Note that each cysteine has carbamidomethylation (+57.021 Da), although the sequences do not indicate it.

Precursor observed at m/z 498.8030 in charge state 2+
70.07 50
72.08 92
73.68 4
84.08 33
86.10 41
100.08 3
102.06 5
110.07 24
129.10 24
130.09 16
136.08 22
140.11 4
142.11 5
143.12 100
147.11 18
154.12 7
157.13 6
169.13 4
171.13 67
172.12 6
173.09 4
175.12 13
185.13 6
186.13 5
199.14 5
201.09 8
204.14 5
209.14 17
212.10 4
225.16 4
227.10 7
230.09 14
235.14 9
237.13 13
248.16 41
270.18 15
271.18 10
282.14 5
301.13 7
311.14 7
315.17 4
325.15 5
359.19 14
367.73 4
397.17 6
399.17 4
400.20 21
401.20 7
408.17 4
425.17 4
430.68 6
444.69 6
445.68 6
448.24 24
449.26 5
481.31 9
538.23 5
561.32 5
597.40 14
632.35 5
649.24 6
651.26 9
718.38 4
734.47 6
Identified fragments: 70.07 is imm. P, 72.08 is imm. V, 86.10 is imm. L/I, 110.07 is imm. H, 136.08 is imm. Y, 175.12 is y1, 235.14 is a2, 271.18 is y2-NH3, 400.20 is b3, 449.26 is y7^2+, 481.31 is y4-NH3, 597.40 is y5, 734.47 is y6
Best hit: VYHVPLLR
Confidence: highly likely
Modifications: none | Molecular formula: C48H77N13O10 | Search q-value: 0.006 | Protein: Capsular polysaccharide biosynthesis protein Cps4H (cps4H, A0A0H2UNF4) | Species: Streptococcus pneumoniae | Stretches of unproven order: V4-L7

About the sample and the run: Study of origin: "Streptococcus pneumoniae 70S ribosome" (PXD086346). Sample from Streptococcus pneumoniae TIGR4. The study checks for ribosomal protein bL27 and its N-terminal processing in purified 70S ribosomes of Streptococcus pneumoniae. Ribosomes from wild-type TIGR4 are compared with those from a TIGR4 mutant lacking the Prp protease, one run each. Purified 70S ribosomes were lysed in LDS buffer with nuclease. 20 µg of protein was run partway into a 10% Bis-Tris gel and Coomassie stained. Each lane was cut into three slices and digested with trypsin. LC-MS/MS on a Q Exactive HF. Experimental condition: strain: TIGR4; material: purified 70S ribosome; genotype: wild type; extract: in-gel trypsin digest, three gel slices. Protein digestion was performed with trypsin. These spectra were measured on Q Exactive HF.